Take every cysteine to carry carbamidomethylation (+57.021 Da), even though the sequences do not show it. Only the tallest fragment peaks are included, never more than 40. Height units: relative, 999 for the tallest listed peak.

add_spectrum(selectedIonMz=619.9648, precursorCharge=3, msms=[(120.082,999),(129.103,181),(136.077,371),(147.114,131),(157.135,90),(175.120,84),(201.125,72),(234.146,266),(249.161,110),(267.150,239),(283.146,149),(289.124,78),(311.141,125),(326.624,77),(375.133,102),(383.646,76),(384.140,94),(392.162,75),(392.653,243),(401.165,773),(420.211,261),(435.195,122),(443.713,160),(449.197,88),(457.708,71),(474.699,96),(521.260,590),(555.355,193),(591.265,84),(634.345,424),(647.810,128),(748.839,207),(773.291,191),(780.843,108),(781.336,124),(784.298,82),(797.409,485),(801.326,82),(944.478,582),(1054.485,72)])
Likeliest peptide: M[Oxidation]KEGQND[Dehydrated]IFYITGESK, 45%; else M[Oxidation]KE[Dehydrated]GQNDIFYITGESK, 40%
Precursor neutral mass: 1856.873 Da
Peak assignments under the best match:
* 120.082 = immonium F
* 401.165 = b7++
* 521.260 = y5
* 944.478 = y8
* 797.409 = y7
* 634.345 = y6
* 136.077 = immonium Y
* 234.146 = y2
* 420.211 = y4
* 392.653 = b7-NH3++
* 129.103 = y1-H2O
* 283.146 = internal FY-CO
* 147.114 = y1
* 311.141 = internal FY
* 449.197 = b8-NH3++
* 801.326 = b7
* 784.298 = b7-NH3
* 392.162 = b7-H2O++
* 457.708 = b8++

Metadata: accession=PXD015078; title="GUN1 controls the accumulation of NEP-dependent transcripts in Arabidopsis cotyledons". Source organism: Arabidopsis thaliana. Conditions of this sample: strain: Col-0; genotype: wild type; material: seedlings (cotyledons); treatment: lincomycin; time: 6 days after sowing; extract: soluble protein fraction. Proteins were subjected to digestion with trypsin. MS used: Q Exactive.